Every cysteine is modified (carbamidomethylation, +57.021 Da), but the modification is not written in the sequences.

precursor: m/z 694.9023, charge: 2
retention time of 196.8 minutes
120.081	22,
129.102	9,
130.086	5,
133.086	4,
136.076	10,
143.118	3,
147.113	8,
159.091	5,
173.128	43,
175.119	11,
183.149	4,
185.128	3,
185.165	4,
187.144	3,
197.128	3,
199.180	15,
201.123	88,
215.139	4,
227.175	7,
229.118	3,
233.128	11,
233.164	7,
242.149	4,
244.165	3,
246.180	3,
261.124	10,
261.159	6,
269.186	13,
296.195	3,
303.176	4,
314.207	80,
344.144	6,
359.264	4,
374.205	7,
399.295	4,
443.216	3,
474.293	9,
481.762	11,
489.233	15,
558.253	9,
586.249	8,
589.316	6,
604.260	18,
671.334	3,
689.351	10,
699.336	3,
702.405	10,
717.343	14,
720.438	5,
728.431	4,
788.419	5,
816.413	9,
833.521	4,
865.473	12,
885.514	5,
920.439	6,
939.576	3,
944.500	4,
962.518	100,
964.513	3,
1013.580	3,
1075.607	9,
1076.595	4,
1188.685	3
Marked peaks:
- 147.11: y1 +K
- 246.18: y2 +V
- 359.26: y3 +L
- 474.29: y4 +N[+0.9840]
- 589.32: y5 +D
- 702.41: y6 +L
- 865.47: y7 +Y
- 962.52: y8 +P
- 481.76: y8²⁺
- 1075.61: y9 +I
- 1188.69: y10 +L
- 201.12: b2 +SL
- 314.21: b3 +L
- 129.10: y1-H2O
- 130.09: y1-NH3
- 944.50: y8-H2O
- 296.20: b3-H2O
- 173.13: a2
- 199.18: LL-CO internal
- 227.18: LL internal
- 229.12: LD internal
- 233.13: PY-CO internal
- 261.12: PY internal
- 344.14: LDN[+0.9840] internal
- 374.21: IPY internal
- 443.22: DN[+0.9840]LV internal
- 489.23: PYLD internal
- 604.26: PYLDN[+0.9840] internal
- 717.34: PYLDN[+0.9840]L internal
- 136.08: imm(Y)
Suggested sequence: SLLIPYLDN[+0.9840]LVK
Confidence: high, 99%
Chemical formula: C66H109N13O19
Calculated monoisotopic mass: 1387.7963 Da
Precursor mass error: -4.5 ppm
Intensity explained: 73%
Bonds covered: 10 of 11
Observed mass: 1387.790 Da
Residues whose order the peaks leave open: S1-L2

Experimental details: Species of origin: Homo sapiens. Sample conditions: run type: fraction series; strain: HEK293; material: cells; dose: 250 µg peptide; fraction: 04. Enzyme: trypsin. The fragmentation method was HCD.